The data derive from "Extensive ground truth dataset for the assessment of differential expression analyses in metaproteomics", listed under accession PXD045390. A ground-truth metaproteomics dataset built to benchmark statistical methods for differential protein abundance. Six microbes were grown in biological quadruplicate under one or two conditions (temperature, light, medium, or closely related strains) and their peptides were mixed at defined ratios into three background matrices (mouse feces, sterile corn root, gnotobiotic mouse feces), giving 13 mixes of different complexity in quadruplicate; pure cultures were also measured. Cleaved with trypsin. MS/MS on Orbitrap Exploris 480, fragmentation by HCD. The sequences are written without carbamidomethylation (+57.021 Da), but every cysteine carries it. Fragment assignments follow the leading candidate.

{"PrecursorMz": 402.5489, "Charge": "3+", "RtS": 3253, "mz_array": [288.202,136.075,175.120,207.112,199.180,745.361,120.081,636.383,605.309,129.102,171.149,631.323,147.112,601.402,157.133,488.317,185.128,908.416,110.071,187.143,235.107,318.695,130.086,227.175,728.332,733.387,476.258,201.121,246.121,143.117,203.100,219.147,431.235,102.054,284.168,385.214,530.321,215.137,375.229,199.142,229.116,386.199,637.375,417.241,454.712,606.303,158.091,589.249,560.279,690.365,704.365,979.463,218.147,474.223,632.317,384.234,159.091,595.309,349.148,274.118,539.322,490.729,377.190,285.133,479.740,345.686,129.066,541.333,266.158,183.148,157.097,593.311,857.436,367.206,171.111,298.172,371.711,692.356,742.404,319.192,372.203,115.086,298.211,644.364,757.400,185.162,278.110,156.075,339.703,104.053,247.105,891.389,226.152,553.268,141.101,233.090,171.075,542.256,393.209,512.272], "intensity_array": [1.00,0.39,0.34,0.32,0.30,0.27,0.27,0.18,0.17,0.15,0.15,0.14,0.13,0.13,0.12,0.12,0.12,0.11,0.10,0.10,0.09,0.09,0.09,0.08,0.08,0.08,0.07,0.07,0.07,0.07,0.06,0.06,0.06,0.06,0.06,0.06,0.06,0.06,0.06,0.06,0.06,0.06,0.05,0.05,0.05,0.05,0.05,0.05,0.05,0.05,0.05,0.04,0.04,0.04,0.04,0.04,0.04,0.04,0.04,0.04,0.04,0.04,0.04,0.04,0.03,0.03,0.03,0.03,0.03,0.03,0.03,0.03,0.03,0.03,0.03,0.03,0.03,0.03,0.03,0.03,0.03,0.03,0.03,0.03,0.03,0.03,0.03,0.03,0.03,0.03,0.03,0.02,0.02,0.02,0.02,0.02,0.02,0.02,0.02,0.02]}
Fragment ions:
ion	m/z
y1 +K	147.112
y2 +H	284.168
y3 +F	431.235
y4 +E	560.279
y5 +A	631.323
y6 +N	745.361
y7 +Y	908.416
y7++	454.712
y8 +A	979.463
b2 +II	227.175
b3 +A	298.211
y1-H2O	129.102
y1-NH3	130.086
y2-H2O	266.158
y6-NH3	728.332
y7-NH3	891.389
b7-H2O	757.400
a2	199.180
int AYN	349.148
imm. E	102.054
imm. H	110.071
imm. F	120.081
imm. Y	136.075
Call: IIAYNAEFHK (high, 99%)
Modifications: none
Elemental formula: C57H84N14O15
Monoisotopic mass: 1204.6241 Da
Intensity explained: 32%
Order not fixed by the main ion series: none